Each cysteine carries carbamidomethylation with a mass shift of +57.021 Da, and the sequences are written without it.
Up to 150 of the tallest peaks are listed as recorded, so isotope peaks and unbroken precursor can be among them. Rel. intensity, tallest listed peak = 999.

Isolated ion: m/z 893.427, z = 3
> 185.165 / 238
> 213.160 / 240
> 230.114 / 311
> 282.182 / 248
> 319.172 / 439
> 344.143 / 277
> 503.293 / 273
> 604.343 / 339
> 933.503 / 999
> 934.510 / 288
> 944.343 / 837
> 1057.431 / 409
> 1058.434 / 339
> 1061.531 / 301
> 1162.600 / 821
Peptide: TPAADEDDELVSAAMTQTEVTALGSR
Chance of being right: 0.90
Chemical formula: C109H180N30O46S
Calculated monoisotopic mass: 2677.2389 Da
Matched intensity: 87%
Bond coverage: 7 of 25
Precursor neutral mass: 2677.259 Da
Assigned peaks: 319.172 -> y3 | 503.293 -> y5 | 604.343 -> y6 | 933.503 -> y9 | 1162.600 -> y11 | 944.343 -> b9 | 1057.431 -> b10 | 185.165 -> internal LV-CO | 213.160 -> internal LV | 230.114 -> internal TQ | 934.510 -> y9 M+1 | 1058.434 -> b10 M+1

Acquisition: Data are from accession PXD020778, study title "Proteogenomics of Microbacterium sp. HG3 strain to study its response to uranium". Species of origin: Microbacterium sp. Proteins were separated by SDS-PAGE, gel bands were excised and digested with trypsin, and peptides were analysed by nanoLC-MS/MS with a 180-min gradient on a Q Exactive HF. Sample details: strain: HG3. Protein cleavage by trypsin. The measurements were made on Q Exactive HF.